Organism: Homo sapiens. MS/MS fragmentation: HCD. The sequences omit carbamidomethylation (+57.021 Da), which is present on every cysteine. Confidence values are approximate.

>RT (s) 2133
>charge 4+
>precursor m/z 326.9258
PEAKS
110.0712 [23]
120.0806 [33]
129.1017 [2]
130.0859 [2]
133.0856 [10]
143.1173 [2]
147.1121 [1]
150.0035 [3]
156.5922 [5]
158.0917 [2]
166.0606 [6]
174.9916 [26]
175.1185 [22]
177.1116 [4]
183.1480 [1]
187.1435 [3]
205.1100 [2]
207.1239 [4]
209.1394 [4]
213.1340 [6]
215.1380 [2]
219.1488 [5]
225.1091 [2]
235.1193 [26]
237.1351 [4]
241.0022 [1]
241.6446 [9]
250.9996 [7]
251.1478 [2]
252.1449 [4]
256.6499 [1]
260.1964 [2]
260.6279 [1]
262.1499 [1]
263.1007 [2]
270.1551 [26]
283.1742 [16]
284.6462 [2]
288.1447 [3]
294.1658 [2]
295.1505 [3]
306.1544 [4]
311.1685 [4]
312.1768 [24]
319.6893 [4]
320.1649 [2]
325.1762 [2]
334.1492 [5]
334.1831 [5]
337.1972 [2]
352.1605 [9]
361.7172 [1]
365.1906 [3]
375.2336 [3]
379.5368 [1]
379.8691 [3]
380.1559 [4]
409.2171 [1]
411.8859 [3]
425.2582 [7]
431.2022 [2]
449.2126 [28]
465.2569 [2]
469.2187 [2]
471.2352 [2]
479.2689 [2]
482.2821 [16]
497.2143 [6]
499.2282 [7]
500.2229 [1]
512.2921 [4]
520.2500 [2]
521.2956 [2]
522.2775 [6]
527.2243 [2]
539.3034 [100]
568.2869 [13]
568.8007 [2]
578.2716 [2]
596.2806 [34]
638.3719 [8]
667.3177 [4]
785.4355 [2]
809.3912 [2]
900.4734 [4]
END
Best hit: APHVDFVGGLHR - 99%
Calculated monoisotopic mass: 1303.6786 Da | Organism: Homo sapiens | Measured neutral mass: 1303.674 Da
Annotation:
y1: 175.12
y2: 312.18
y2^2: 156.59
y3: 425.26
y3^2: 213.13
y4: 482.28
y4^2: 241.64
y5: 539.30
y5^2: 270.16
y6: 638.37
y6^2: 319.69
y7: 785.44
y8: 900.47
y10^2: 568.80
y10^3: 379.54
y11^3: 411.89
b3: 306.15
b5: 520.25
b5^2: 260.63
b6: 667.32
y1-17: 158.09
y2-18: 294.17
y2-17: 295.15
y4-17: 465.26
y5-17: 522.28
b3-18: 288.14
int(PH-28): 207.12
int(HV-28): 209.14
int(PH): 235.12
int(HV): 237.14
int(LH): 251.15
int(DF): 263.10
int(HVD): 352.16
int(GGLH): 365.19
int(PHVD): 449.21
int(HVDF): 499.23
int(PHVDF): 596.28
imm. H: 110.07
imm. F: 120.08